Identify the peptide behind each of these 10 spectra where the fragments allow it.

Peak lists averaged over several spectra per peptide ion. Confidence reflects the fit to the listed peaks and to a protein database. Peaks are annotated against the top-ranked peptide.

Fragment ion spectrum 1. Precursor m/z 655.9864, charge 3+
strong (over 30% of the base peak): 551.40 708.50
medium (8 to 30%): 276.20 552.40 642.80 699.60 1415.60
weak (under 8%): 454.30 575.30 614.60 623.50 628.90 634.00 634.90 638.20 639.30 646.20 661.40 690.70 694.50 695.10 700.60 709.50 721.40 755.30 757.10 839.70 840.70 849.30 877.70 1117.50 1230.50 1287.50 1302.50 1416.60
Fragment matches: y11 at 1415.60, y11^2 at 708.50, b5 at 551.40, b5^2 at 276.20, y10-18^2 at 642.80, b5 iso1 at 552.40, y11 iso1 at 1416.60
Sequences that fit:
* ALHTQLEM[Oxidation]QAKEHEER - 60%
* something unlisted - 40%

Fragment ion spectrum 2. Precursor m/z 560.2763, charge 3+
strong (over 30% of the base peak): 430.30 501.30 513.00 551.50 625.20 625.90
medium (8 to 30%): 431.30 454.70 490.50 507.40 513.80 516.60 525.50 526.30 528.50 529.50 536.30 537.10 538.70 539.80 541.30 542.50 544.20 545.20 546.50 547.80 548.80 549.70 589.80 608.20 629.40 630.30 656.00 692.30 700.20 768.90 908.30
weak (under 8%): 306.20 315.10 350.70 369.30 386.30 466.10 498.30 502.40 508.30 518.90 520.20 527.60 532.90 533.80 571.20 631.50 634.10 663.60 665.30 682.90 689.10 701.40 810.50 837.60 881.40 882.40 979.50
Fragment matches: y4 at 430.30, y5 at 501.30, y6 at 629.40, y7^2 at 350.70, y8^2 at 386.30, y12^2 at 536.30, y15^2 at 656.00, y17^2 at 768.90, b4 at 369.30, b5 at 466.10, b7 at 608.20, b8 at 665.30, b11 at 908.30, b11^2 at 454.70, b12 at 979.50, b12^2 at 490.50, b14^2 at 589.80, b15^2 at 625.20, y4 iso1 at 431.30, y5 iso1 at 502.40, y6 iso1 at 630.30
Sequences that fit:
* AAPEPAAGGDAAAQAPSAR - 99%
Protein match: Cardiolipin synthase (CMP-forming) (Crls1, Q5U2V5); Protein's organism: Rattus norvegicus

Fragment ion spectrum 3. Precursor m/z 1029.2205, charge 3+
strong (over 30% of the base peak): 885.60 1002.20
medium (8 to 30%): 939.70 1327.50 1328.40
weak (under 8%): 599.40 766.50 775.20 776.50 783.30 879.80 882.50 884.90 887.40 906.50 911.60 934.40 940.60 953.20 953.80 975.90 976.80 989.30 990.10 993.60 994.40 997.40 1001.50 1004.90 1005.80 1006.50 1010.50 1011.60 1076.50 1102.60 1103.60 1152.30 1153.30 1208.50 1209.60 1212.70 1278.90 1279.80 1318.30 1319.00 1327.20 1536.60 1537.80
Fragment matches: y19^2 at 939.70, y20^2 at 989.30, y22^2 at 1102.60, y23^2 at 1152.30, y26^2 at 1278.90, y27^2 at 1327.50, y27^3 at 885.60, b16-18^2 at 775.20
Sequences that fit:
* EVGFPPGVVNIVPGFGPTVGAAISSHPQINK - 60%
* something unlisted - 40%

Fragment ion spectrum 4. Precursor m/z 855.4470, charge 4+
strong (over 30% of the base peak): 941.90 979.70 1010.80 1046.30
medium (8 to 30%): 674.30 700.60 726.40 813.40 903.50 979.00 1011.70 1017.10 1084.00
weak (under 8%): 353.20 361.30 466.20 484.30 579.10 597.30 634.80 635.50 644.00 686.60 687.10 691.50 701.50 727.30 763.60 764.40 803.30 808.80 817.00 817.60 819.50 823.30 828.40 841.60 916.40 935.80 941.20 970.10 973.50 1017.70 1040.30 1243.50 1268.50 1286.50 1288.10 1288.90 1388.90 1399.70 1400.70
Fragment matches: y18^2 at 1010.80, y18^3 at 674.30, y19^3 at 726.40, y23^3 at 903.50, y24^3 at 941.90, y26^3 at 1017.10, y27^3 at 1046.30, b6 at 597.30, b12 at 1399.70, b12^2 at 700.60, b4-18 at 353.20, b5-18 at 466.20, a8 at 813.40, b12 iso1 at 1400.70
Sequences that fit:
* GIISILDEEC[Carbamidomethyl]LRPGEATDLTFLEKLEDTIK - 90%
Protein match: Unconventional myosin-Ic (Myo1c, Q63355); Protein's organism: Rattus norvegicus

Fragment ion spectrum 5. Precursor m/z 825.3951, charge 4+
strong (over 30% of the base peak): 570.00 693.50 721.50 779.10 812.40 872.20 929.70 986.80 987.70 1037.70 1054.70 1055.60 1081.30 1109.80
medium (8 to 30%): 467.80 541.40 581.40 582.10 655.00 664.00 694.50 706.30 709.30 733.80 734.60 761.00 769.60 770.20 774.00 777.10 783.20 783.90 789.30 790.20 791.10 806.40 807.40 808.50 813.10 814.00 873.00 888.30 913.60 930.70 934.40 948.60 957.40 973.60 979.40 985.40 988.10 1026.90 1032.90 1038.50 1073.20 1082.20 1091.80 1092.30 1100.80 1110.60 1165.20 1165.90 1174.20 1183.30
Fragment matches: y14^2 at 872.20, y15^2 at 929.70, y16^2 at 986.80, y17^2 at 1037.70, y18^2 at 1081.30, y19^2 at 1109.80, y20^2 at 1183.30, b7 at 806.40, b8 at 934.40, b8^2 at 467.80, b9^2 at 541.40, b10^2 at 570.00, b12^2 at 664.00, b14^2 at 779.10, b6 or y11^2 at 693.50, b13^2 or y18^3 at 721.50, y20^3 or b7-17 at 789.30, b17^2 or y8-17 at 957.40
Sequences that fit:
* ANC[Carbamidomethyl]PHIIQFGSTDDPFLPWKEQQEVADR - 90%
Protein match: Serine hydrolase RBBP9 (Rbbp9, O88350); Protein's organism: Rattus norvegicus

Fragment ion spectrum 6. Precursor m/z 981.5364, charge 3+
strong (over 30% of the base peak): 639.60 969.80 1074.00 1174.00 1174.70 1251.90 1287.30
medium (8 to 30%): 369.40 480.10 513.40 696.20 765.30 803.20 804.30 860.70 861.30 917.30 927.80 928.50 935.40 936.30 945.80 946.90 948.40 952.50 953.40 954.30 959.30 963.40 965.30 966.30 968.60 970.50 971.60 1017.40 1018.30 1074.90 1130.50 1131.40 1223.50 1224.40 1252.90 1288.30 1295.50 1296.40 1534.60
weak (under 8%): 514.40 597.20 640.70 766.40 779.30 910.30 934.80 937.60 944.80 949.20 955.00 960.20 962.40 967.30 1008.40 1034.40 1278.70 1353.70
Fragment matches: y4 at 513.40, y11^2 at 639.60, y12^2 at 696.20, y14^2 at 803.20, y15^2 at 860.70, y16^2 at 917.30, y17^2 at 952.50, y18^2 at 1017.40, y19^2 at 1074.00, y20^2 at 1130.50, y21^2 at 1174.00, y23^2 at 1251.90, y24^2 at 1295.50, y27^3 at 944.80, b7 at 597.20, b10 at 910.30, b6-18 at 480.10, b9-18 at 779.30, y22^2 or b13 at 1223.50, y4 iso1 at 514.40
Sequences that fit:
* E[Glu->pyro-Glu]GNASGVSLLEALDTILPPTRPTDKPLR - 90%
Protein match: Elongation factor 1-alpha 2 (Eef1a2, P62632); Protein's organism: Rattus norvegicus

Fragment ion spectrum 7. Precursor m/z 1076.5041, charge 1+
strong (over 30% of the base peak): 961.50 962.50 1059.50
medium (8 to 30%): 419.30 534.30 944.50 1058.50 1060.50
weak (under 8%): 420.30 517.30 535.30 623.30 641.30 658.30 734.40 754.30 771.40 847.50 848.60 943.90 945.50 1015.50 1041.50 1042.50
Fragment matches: y3 at 419.30, y4 at 534.30, y7 at 847.50, y8 at 961.50, y8-17 at 944.50, precursor-18 at 1058.50, precursor-17 at 1059.50, y3 iso1 at 420.30, y4 iso1 at 535.30, y7 iso1 at 848.60, y8-17 iso1 at 945.50, y8 iso1 at 962.50
Sequences that fit:
* DNLAEDIMR - 99%
Protein match: Vimentin (Vim, P31000); Protein's organism: Rattus norvegicus

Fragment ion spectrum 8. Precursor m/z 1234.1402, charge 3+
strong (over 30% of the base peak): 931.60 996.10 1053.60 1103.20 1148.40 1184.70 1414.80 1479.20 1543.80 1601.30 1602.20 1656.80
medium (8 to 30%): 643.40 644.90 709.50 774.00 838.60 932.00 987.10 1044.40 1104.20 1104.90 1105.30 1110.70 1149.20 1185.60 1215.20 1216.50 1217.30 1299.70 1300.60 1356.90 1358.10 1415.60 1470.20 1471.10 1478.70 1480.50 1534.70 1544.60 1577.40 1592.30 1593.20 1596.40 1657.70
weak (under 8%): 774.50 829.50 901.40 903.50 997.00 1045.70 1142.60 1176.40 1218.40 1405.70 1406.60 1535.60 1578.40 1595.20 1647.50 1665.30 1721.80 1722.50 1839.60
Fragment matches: y6 at 643.40, y8 at 901.40, y11^2 at 644.90, y12^2 at 709.50, y13^2 at 774.00, y14^2 at 838.60, y16^2 at 931.60, y17^2 at 996.10, y18^2 at 1053.60, y19^2 at 1103.20, y20^2 at 1184.70, y22^2 at 1299.70, y23^2 at 1356.90, y24^2 at 1414.80, y25^2 at 1479.20, y26^2 at 1543.80, y27^2 at 1601.30, y28^2 at 1665.30, y28^3 at 1110.70, y29^2 at 1721.80, y29^3 at 1148.40, b15 at 1839.60, y18-18^2 at 1044.40, y24-18^2 at 1405.70, y25-18^2 at 1470.20, y26-18^2 at 1534.70, y27-18^2 at 1592.30
Sequences that fit:
* EEIQDEEDDDDYVDEGEEEEEEEEEGPRGEK - 99%
Protein match: Acidic leucine-rich nuclear phosphoprotein 32 family member E (Anp32e, Q5XIE0); Protein's organism: Rattus norvegicus

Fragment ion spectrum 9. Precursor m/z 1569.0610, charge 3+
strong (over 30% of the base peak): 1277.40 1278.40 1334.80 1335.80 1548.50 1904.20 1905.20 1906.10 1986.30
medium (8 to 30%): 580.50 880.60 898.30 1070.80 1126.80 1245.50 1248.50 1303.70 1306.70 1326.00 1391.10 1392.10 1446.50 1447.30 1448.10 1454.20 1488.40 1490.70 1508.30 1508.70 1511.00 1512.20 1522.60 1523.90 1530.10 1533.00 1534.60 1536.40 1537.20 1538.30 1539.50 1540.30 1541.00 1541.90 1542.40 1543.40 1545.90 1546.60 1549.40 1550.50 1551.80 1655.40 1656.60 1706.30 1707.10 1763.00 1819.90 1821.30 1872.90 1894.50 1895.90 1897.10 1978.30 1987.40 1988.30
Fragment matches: y12 at 1306.70, y24^2 at 1326.00, y25^2 at 1392.10, y27^2 at 1548.50, y30^2 at 1706.30, y31^2 at 1763.00, y34^2 at 1904.20, y35^2 at 1986.30, b7 at 898.30, b13 at 1508.70, b26^2 at 1530.10, b13-18 at 1490.70, y5 or y11-18^2 at 580.50
Sequences that fit:
* C[Carbamidomethyl]WALGFYPADITLTWQMNGEDLTQDMELVETRPAGDGTFQK - 90%

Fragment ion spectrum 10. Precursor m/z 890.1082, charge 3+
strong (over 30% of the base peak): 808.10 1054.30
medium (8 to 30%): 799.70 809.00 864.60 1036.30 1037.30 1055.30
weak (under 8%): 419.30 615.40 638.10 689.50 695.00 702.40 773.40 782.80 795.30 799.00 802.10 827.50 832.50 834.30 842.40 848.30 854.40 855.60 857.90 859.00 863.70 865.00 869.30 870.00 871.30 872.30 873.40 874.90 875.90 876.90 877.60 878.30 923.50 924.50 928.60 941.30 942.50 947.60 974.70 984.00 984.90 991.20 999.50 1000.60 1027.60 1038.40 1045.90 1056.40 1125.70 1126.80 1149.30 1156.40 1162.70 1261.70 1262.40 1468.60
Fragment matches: y6 at 615.40, y7 at 702.40, y12^2 at 638.10, y15^2 at 808.10, y16^2 at 864.60, y17^2 at 928.60, b8 at 941.30, b9 at 1054.30, b17^2 at 984.00, b18^2 at 1027.60, y15-17^2 at 799.70, b8-18 at 923.50, b8-17 at 924.50, b9-18 at 1036.30, b9 iso1 at 1055.30
Sequences that fit:
* ENTPEELQLPENPYLQASPVSGQK - 90%

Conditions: The sample was sourced from Rattus norvegicus. Tandem mass spectra were obtained by CID. Expect fragment mass errors of up to 0.5 m/z.